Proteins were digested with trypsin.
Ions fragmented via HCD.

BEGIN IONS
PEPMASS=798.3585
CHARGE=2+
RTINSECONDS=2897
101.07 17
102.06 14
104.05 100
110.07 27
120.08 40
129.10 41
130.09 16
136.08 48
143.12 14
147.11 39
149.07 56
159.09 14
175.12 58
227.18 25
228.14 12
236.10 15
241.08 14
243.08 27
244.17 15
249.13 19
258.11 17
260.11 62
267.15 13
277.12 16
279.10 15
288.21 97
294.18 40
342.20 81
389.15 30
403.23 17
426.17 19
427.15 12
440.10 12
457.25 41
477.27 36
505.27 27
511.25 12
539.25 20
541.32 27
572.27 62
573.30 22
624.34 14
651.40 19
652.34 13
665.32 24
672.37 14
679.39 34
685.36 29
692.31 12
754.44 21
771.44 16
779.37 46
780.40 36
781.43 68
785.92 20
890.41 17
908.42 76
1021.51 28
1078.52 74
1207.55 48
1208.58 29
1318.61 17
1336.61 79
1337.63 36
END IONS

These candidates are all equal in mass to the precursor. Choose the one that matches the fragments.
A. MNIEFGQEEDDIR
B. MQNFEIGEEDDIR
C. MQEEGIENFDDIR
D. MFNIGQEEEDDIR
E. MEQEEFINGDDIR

MQEEGIENFDDIR, listed as C. Matched b and y fragment ions: 4 for A, 5 for B, 13 for C, 3 for D and 6 for E.

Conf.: near certain, 99%
Annotation: 104.05 is Imm-M, 288.21 is y2, 1336.61 is y11, 908.42 is y7, 1078.52 is y9, 260.11 is b2, 175.12 is y1, 1207.55 is y10, 779.37 is y6, 120.08 is Imm-F, 389.15 is b3, 1021.51 is y8, 243.08 is b2-NH3, 665.32 is y5, 1318.61 is y11-H2O, 101.07 is Imm-Q, 890.41 is y7-H2O, 258.11 is int QE, 403.23 is y3, 102.06 is Imm-E, 511.25 is y8^2+